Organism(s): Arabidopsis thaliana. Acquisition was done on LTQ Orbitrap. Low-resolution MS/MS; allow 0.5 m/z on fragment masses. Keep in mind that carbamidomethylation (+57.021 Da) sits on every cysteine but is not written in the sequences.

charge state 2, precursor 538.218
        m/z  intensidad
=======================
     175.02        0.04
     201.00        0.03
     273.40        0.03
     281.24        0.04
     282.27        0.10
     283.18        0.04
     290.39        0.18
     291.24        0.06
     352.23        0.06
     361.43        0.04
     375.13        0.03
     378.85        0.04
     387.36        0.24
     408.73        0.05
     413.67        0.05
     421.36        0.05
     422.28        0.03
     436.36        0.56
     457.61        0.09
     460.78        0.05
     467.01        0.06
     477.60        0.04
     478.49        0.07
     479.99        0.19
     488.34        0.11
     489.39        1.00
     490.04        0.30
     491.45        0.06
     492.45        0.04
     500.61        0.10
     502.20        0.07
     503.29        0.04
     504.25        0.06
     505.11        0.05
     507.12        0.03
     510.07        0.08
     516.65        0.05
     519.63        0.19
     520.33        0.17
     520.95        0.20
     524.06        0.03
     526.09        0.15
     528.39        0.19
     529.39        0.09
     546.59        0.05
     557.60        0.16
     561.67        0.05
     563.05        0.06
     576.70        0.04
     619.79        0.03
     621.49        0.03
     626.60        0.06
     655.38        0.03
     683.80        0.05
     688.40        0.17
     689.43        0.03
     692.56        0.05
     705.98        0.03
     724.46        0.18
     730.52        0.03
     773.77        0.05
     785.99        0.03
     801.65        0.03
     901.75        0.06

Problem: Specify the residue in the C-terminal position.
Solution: That is arginine (R).

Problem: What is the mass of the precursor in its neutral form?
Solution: Take the m/z, subtract 1.00728, multiply what remains by 2, and you get 1074.421 Da.

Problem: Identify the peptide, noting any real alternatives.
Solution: GFM(ox)S(ph)GPLDR, confident

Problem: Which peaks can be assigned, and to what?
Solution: {"y2 +DR": 290.39, "y4 +PL": 500.61, "y5 +G": 557.60, "y6 +S(ph)": 724.46, "y7^2 +M(ox)": 436.36, "y8^2 +F": 510.07, "b3 +GFM(ox)": 352.23, "b8": 901.75, "y2-NH3": 273.40, "y6-H3PO4": 626.60, "y7-H3PO4^2": 387.36, "b4-H3PO4": 421.36, "b5-H3PO4": 478.49, "b6-H2O": 655.38, "b7-H3PO4": 688.40, "precursor-H3PO4^2": 489.39, "b7-H3PO4 13C": 689.43}

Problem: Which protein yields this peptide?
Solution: Probable protein phosphatase 2C 4 (PLL5, Q9LQN6), residues 140 to 148.

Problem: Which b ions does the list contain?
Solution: b3 and b8.

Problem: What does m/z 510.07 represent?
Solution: The peak at m/z 510.07 is assigned to y8^2, which represents the last 8 residues (FMSGPLDR), charge 2+.